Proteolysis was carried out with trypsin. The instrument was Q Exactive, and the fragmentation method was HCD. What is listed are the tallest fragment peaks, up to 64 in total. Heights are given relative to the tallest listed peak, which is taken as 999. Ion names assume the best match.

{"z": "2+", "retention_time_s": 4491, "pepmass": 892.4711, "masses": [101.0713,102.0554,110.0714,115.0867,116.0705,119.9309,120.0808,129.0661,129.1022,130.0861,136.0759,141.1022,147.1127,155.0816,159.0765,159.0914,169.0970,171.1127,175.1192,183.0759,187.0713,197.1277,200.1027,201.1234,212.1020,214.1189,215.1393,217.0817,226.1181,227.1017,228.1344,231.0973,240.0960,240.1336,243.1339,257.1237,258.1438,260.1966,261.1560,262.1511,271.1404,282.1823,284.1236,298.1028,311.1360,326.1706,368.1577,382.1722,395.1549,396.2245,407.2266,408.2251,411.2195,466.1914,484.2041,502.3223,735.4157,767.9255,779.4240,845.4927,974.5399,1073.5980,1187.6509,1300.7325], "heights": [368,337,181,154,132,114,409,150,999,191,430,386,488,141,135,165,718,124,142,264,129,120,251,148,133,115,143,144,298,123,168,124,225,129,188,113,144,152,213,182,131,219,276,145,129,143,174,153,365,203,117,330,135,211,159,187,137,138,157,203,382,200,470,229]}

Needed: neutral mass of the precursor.
Neutral mass: 1782.928 Da; formula: (m/z − 1.00728) × 2.

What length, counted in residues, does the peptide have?
16 residues long.

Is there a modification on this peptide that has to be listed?
No, none.

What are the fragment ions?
[(147.1127, "y1"), (260.1966, "y2"), (502.3223, "y4"), (845.4927, "y7"), (974.5399, "y8"), (1073.5980, "y9"), (1187.6509, "y10"), (1300.7325, "y11"), (484.2041, "b5"), (129.1022, "y1-H2O"), (130.0861, "y1-NH3"), (183.0759, "b2-H2O"), (298.1028, "b3-H2O"), (395.1549, "b4-H2O"), (466.1914, "b5-H2O"), (102.0554, "a1"), (282.1823, "int PAL"), (284.1236, "int ADP"), (396.2245, "int PALN")]

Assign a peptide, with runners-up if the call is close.
EADPALNVETEIEILK
Confidence: 99%